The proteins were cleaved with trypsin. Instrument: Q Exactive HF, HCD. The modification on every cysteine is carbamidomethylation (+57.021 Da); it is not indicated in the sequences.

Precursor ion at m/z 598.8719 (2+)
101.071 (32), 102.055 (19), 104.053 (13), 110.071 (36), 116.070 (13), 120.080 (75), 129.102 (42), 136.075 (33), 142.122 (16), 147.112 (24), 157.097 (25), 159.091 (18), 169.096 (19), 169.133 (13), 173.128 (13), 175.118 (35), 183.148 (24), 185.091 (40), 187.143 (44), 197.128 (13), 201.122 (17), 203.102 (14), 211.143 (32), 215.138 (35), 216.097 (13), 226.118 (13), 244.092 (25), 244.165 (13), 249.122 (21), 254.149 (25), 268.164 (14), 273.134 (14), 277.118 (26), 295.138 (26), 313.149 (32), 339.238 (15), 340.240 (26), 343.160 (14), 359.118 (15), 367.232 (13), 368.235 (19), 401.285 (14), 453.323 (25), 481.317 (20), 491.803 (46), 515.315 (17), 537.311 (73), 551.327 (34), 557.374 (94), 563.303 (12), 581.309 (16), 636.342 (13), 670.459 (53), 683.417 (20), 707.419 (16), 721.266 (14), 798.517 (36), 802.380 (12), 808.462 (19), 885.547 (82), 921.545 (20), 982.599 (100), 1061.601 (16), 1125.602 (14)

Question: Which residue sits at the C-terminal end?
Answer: Arginine, written R.

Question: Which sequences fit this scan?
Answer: {"LTPSQIGVILR": "99%"}

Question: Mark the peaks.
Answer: 982.599 y(9); 557.374 y(5); 885.547 y(8); 670.459 y(6); 491.803 y(9)++; 187.143 a(2); 798.517 y(7); 215.138 b(2); 175.118 y(1); 313.149 int PSQ; 101.071 immonium Q; 295.138 int PSQ-H2O; 401.285 y(3); 197.128 b(2)-H2O

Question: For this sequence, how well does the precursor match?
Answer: That is an error of +0.3 ppm, since the calculated m/z is 598.8717.

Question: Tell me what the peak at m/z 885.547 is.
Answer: At m/z 885.547: y(8), corresponding to the last 8 residues (SQIGVILR), charge 1+.

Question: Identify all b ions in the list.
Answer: b2.

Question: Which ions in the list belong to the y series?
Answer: y1, y3, y5, y6, y7, y8 and y9.